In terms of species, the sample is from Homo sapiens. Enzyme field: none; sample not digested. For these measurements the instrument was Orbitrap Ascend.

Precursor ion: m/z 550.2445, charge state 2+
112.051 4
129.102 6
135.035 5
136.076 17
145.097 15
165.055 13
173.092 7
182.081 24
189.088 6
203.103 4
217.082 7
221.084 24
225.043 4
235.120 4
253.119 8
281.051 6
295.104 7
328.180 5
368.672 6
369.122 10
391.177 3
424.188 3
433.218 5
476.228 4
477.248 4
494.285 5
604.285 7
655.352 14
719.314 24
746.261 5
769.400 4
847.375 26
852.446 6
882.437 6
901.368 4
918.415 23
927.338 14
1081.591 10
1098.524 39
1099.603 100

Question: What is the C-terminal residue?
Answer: Residue: tyrosine (Y).

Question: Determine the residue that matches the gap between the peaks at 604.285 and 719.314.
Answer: With a residue mass of 115.027, aspartate (D) matches the gap of 115.029.

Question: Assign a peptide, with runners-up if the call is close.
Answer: {"HPPTGNDQAY": 0.99}

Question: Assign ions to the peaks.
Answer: 136.08 = imm(Y), 182.08 = y1, 235.12 = b2, 253.12 = y2, 424.19 = b8++, 433.22 = b4, 604.29 = b6, 719.31 = b7, 847.38 = b8, 901.37 = b9-NH3, 918.42 = b9

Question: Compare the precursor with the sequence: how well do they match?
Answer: The error is +1.3 ppm, given a calculated m/z of 550.2438.

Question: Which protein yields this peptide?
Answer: Junctional cadherin 5-associated protein (JCAD, Q9P266), residues 106 to 115.